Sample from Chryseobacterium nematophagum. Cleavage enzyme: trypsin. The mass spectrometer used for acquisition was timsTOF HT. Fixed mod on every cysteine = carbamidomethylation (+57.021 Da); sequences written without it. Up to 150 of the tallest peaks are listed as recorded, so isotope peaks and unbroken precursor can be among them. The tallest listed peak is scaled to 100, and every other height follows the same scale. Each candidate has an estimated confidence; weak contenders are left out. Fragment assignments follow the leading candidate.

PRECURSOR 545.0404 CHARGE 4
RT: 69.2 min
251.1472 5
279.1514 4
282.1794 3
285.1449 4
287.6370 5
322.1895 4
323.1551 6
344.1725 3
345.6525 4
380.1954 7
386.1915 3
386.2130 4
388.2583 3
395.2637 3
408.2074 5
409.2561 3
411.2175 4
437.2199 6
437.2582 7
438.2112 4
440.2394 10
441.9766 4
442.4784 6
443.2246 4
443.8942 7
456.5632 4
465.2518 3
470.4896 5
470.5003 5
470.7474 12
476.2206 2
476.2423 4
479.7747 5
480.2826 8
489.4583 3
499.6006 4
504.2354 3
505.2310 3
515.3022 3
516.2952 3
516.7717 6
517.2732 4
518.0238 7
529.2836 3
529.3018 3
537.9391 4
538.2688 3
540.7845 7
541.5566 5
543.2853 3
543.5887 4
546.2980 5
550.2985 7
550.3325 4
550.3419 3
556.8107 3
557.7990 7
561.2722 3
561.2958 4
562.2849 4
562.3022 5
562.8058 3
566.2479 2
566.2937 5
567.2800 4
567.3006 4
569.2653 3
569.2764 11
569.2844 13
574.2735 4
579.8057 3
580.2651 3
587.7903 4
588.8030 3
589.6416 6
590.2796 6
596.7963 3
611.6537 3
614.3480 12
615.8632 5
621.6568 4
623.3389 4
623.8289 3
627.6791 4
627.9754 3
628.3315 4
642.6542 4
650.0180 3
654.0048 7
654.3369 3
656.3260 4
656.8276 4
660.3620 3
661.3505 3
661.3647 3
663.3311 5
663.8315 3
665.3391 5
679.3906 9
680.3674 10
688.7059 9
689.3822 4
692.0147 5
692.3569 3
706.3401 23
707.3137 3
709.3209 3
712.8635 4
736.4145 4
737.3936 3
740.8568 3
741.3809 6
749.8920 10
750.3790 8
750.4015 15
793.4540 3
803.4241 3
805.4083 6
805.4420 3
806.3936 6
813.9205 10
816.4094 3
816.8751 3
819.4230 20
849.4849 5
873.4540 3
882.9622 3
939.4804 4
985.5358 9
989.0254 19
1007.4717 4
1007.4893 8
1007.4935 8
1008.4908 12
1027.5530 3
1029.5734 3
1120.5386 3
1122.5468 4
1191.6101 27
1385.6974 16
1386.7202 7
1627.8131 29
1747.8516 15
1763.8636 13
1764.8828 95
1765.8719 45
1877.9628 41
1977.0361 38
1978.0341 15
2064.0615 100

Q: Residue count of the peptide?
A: A total of 19 residues.

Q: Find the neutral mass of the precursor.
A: 2176.132 Da, from (m/z − 1.00728) × 4.

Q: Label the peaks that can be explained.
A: b3-H2O (282.1794), y4 2+ (285.1449), int. HAL (322.1895), int. IHE (380.1954), b4-H2O (395.2637), y3 (440.2394), y18 4+ (516.7717), b10 2+ (529.3018), prec-NH3 4+ (540.7845), y14 3+ (543.2853), b5 (550.3325), y4 (569.2764), y10-NH3 2+ (587.7903), b12 2+ (614.3480), y11-NH3 2+ (656.3260), y11-NH3 2+ iso1 (656.8276), b6 (679.3906), y5 (706.3401), b14 2+ (736.4145), y13-NH3 2+ (741.3809), y13 2+ (749.8920), y14-H2O 2+ (805.4083), y6 (819.4230), b8 (849.4849), y16 2+ (939.4804), y17 2+ (989.0254), y8 (1007.4893), y10 (1191.6101), y12 (1385.6974), y14 (1627.8131), y15-NH3 (1747.8516), y15 (1764.8828), y15 iso1 (1765.8719), y16 (1877.9628), y17 (1977.0361), y17 iso1 (1978.0341), y18 (2064.0615)

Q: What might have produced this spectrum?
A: {"ISVIHEIGHALGMIHEHQR": "99%"}